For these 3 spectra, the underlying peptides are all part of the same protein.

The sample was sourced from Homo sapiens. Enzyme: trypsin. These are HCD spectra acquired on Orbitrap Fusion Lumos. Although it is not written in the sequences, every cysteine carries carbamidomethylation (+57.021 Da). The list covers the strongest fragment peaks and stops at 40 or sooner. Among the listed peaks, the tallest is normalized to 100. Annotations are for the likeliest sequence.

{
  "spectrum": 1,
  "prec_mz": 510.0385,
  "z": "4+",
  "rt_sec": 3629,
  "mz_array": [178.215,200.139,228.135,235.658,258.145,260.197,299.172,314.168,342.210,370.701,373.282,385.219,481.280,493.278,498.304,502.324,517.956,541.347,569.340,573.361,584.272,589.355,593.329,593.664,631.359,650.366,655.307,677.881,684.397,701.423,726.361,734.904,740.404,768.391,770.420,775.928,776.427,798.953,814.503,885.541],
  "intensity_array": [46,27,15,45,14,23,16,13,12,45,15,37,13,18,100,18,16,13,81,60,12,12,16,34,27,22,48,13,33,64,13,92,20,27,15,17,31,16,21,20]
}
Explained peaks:
- y2 +LK, 260.197
- y3 +L, 373.282
- y4 +E, 502.324
- y5 +A, 573.361
- y6 +Q, 701.423
- y7 +I, 814.503
- y8 +A, 885.541
- y12^2, 734.904
- y13^2 +A, 770.420
- b2 +KA, 200.139
- b4 +QG, 385.219
- b5 +I, 498.304
- b6 +A, 569.340
- y6-NH3, 684.397
- y6-H2O^2, 342.210
- b5-NH3, 481.280
- a6, 541.347
- QGI internal, 299.172
- PEDK[+114.0429] internal, 584.272
- PEDK[+114.0429]A internal, 655.307
- PEDK[+114.0429]AI internal, 768.391
What it could be:
1. KAQGIAPEDK[+114.0429]AIQAELLK [firm]

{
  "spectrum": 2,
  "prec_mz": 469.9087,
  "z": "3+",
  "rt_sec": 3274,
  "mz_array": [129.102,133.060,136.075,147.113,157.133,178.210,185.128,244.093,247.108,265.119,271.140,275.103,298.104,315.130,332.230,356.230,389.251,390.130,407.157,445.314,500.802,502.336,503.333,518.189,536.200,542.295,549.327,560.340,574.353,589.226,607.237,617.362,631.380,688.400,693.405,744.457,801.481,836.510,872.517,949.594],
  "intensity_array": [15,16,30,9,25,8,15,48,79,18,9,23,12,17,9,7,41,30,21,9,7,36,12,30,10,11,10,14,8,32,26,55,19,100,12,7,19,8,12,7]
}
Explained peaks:
- y1 +K, 147.113
- y2 +K[+114.0429], 389.251
- y3 +L, 502.336
- y4 +D, 617.362
- y5 +A, 688.400
- y6 +L, 801.481
- y7 +A, 872.517
- b4, 536.200
- b5 +A, 607.237
- y1-H2O, 129.102
- b2-H2O, 275.103
- b3-H2O, 390.130
- b4-H2O, 518.189
- b5-H2O, 589.226
- a2, 265.119
- AL-CO internal, 157.133
- AL internal, 185.128
- DQ internal, 244.093
- DQA internal, 315.130
- LK[+114.0429] internal, 356.230
- YDQ internal, 407.157
- ADLK[+114.0429] internal, 542.295
- Imm-Y, 136.075
What it could be:
1. EYDQALADLK[+114.0429]K [firm]

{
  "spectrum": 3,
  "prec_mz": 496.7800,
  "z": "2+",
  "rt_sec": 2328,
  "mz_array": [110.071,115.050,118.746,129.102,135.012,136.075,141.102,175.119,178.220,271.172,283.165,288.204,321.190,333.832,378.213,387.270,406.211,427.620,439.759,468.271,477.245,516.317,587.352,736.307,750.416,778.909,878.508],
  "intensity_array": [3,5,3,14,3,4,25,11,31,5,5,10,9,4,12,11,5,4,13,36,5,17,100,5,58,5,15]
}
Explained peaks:
- y1 +R, 175.119
- y2 +L, 288.204
- y3 +V, 387.270
- y4 +E, 516.317
- y5 +A, 587.352
- y6 +Y, 750.416
- b2 +K[+114.0429]Y, 406.211
- b3 +A, 477.245
- y2-NH3, 271.172
- a2, 378.213
- Imm-Y, 136.075
What it could be:
1. K[+114.0429]YAEVLR [firm]

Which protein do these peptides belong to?
Peptidyl-prolyl cis-trans isomerase D (PPID, Q08752).

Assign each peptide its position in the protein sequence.
KYAEVLR (245-251), EYDQALADLKK (322-332), KAQGIAPEDKAIQAELLK (332-349).

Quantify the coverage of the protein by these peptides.
35 of the 370 residues, or 9%.